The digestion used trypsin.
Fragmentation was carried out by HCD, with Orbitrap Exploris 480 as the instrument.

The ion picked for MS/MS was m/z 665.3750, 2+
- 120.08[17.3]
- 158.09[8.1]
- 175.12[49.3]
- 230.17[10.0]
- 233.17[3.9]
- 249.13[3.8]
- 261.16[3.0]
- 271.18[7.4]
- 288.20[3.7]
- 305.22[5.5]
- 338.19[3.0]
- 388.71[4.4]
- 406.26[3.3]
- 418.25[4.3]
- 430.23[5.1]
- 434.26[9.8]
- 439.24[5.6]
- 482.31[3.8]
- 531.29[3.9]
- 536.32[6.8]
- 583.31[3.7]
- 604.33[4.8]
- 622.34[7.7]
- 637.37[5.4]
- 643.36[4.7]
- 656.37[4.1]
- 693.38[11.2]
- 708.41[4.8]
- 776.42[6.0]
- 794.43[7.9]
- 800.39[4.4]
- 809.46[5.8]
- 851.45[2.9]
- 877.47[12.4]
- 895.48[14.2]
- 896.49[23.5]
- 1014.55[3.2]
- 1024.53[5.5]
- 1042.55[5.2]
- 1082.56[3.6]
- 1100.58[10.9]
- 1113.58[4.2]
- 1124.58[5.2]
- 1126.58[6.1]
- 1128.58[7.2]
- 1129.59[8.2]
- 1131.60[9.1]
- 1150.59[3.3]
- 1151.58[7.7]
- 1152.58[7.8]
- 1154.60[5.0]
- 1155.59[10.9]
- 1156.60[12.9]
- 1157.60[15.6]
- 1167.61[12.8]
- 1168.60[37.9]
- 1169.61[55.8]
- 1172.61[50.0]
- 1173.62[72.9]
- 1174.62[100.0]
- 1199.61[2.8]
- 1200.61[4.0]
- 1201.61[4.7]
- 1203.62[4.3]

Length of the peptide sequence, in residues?
Length: 9 residues.

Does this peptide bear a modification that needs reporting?
Modified: yes (a TMTpro tag on the N-terminus).

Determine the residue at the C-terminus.
It is arginine (R).

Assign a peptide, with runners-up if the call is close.
1. (tmtpro)-ESTATTFLR (prob. 0.99)

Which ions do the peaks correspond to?
imm(F) = 120.08, y1-NH3 = 158.09, y1 = 175.12, y2-NH3 = 271.18, y2 = 288.20, intact tag = 305.22, a1 = 406.26, y3-NH3 = 418.25, b1 = 434.26, y4 = 536.32, b3-H2O = 604.33, b3 = 622.34, y5 = 637.37, parent-H2O++ = 656.37, b4 = 693.38, y6 = 708.41, b5-H2O = 776.42, b5 = 794.43, y7 = 809.46, b6-H2O = 877.47, b6 = 895.48, y8 = 896.49, a7 = 1014.55, b7-H2O = 1024.53, b7 = 1042.55